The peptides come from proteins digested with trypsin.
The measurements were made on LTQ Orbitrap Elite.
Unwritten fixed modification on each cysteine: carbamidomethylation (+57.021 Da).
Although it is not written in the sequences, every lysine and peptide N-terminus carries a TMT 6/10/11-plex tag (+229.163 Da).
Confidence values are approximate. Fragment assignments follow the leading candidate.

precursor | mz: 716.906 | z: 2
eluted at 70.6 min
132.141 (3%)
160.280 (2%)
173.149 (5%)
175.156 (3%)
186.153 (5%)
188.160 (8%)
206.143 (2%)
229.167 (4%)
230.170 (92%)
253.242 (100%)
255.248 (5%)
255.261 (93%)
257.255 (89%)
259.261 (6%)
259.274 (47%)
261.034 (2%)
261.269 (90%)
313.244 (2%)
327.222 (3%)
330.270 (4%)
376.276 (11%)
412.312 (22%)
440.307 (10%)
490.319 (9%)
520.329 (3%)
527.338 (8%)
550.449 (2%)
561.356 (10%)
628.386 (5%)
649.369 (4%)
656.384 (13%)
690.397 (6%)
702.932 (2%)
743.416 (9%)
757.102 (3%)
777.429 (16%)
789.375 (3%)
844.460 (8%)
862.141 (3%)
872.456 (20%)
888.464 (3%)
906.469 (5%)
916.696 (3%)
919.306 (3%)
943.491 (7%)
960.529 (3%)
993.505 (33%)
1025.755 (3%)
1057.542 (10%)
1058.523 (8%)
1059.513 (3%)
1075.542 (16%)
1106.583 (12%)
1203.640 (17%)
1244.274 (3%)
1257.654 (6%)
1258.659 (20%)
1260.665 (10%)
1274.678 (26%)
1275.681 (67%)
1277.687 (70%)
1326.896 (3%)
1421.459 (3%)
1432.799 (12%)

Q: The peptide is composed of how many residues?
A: Number of residues: 9.

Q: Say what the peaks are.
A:
376.276,y1 +K
490.319,y2 +N
561.356,y3 +A
690.397,y4 +E
777.429,y5 +S
906.469,y6 +E
993.505,y7 +S
1106.583,y8 +I
327.222,b1 +P
440.307,b2 +I
527.338,b3 +S
656.384,b4 +E
743.416,b5 +S
872.456,b6 +E
943.491,b7 +A
1057.542,b8 +N
888.464,y6-18
412.312,a2
628.386,a4
844.460,a6
1432.799,precursor
230.170,tag ion

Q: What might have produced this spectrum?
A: PISESEANK
Assignment confidence: 99%

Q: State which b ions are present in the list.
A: b1, b2, b3, b4, b5, b6, b7 and b8.